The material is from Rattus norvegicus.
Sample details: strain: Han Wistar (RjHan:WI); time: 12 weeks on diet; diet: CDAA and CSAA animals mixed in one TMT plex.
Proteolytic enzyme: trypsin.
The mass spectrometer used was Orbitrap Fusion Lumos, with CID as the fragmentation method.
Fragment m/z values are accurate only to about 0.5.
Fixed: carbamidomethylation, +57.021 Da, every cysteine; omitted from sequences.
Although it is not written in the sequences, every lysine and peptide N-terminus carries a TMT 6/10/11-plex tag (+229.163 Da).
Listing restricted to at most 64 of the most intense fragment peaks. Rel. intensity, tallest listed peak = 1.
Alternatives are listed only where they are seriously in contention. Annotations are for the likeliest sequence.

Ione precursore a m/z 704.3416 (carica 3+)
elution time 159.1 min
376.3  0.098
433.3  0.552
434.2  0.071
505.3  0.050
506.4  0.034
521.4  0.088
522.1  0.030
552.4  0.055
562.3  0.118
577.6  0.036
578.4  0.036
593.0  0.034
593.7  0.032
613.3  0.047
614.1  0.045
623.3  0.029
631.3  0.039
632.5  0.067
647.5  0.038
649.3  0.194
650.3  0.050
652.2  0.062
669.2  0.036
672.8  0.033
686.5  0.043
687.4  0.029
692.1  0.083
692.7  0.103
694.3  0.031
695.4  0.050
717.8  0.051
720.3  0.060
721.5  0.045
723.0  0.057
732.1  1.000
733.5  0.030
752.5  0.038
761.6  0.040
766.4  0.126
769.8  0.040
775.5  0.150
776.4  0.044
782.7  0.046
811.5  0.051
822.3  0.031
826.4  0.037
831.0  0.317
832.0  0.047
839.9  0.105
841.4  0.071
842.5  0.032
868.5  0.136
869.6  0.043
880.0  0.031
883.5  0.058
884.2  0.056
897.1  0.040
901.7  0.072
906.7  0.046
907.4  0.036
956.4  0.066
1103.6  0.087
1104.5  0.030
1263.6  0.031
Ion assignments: y1+ (376.3); y2+ (433.3); y2+ iso1 (434.2); b7++ (552.4); y3+ (562.3); b3+ (623.3); y4+ (649.3); y4+ iso1 (650.3); b4+ (694.3); y5+ (720.3); b10++ (732.1); b11-H2O++ (766.4); b11++ (775.5); b12-H2O++ (831.0); b12++ (839.9); b5+ (841.4); b5+ iso1 (842.5); b13++ (868.5); b6+ (956.4); b7+ (1103.6); b7+ iso1 (1104.5); b8+ (1263.6)
Possible sequences:
- EYTAFDFCQASEGK: 99%
Modified residues: only the fixed ones | Monoisotopic mass: 2110.0083 Da | Mass error: -2.5 ppm | Backbone bonds with an ion: 11 of 13 | Taxon: Rattus norvegicus | Peptide ends: one end was not made by the enzyme | Order not fixed by the main ion series: E1-T3